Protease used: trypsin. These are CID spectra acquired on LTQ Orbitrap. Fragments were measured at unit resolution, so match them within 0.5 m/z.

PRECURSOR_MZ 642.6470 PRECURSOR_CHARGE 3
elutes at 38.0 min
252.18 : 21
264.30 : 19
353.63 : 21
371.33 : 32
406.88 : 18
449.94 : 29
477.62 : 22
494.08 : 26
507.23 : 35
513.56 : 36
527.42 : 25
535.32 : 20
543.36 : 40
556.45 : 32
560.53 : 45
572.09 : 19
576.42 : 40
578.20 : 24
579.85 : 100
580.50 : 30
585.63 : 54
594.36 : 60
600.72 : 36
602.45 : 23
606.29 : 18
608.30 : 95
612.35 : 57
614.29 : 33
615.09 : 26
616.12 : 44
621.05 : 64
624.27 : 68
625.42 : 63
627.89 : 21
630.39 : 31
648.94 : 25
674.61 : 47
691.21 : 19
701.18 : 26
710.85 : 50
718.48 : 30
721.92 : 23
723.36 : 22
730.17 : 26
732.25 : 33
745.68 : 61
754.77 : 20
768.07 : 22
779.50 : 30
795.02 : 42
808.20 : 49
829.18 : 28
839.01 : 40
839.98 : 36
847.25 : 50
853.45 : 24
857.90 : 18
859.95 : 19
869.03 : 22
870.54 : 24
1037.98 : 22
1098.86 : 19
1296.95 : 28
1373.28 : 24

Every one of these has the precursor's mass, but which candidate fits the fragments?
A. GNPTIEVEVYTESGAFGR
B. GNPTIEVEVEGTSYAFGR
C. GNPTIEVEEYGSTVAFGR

A - GNPTIEVEVYTESGAFGR. Matched ions (b and y): 11 for A, 8 for B and 7 for C.

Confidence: confident, 99%
Explained peaks: 608.30 -> y11++, 594.36 -> y6+, 612.35 -> b6+, 839.01 -> b16-H2O++, 507.23 -> y5+, 494.08 -> y9++, 648.94 -> y12-H2O++, 602.45 -> b11++, 723.36 -> y7+, 869.03 -> y16-H2O++, 252.18 -> b3-NH3+